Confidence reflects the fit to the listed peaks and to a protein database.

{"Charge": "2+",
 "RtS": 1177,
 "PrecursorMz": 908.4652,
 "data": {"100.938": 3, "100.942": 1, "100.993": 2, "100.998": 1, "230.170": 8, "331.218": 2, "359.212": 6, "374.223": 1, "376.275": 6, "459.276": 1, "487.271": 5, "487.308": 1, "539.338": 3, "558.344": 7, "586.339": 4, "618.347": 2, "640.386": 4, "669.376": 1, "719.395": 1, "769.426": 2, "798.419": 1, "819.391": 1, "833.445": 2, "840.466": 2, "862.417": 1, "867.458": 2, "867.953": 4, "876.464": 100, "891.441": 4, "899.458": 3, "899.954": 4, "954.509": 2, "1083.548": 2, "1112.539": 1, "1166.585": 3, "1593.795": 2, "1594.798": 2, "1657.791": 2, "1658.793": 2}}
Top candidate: [TMT6plex]-EQVM[Oxidation]ENAETYK[TMT6plex]
Probability: 0.99
Alternative assignments: none found
Elemental formula: C72[13C]8H128N16[15N]2O27S; Error: +1.8 ppm; Explained intensity: 83%; Bond coverage: 10 of 10; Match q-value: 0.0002; Order not fixed by the main ion series: none
Assigned peaks: 376.28 y1 | 539.34 y2 | 640.39 y3 | 769.43 y4 | 840.47 y5 | 954.51 y6 | 1083.55 y7 | 359.21 b1 | 487.27 b2 | 586.34 b3 | 862.42 b5 | 1166.59 y8-64 | 669.38 b4-64 | 798.42 b5-64 | 1112.54 b8-64 | 331.22 a1 | 459.28 a2 | 558.34 a3 | 876.46 p-64^2+ | 899.46 p-18^2+ | 899.95 p-17^2+ | 230.17 whole tag

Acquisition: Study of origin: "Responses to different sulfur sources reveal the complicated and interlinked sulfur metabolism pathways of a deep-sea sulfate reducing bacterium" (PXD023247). The sample analysed here came from Oceanidesulfovibrio marinus. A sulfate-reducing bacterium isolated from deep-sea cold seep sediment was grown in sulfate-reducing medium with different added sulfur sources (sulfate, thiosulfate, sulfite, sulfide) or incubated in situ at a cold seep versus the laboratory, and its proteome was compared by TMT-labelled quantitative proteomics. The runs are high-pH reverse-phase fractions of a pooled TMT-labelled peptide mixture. Conditions of this sample: run type: fraction series; strain: CS1; material: cells. Digest: trypsin. Measured on Q Exactive Plus (HCD).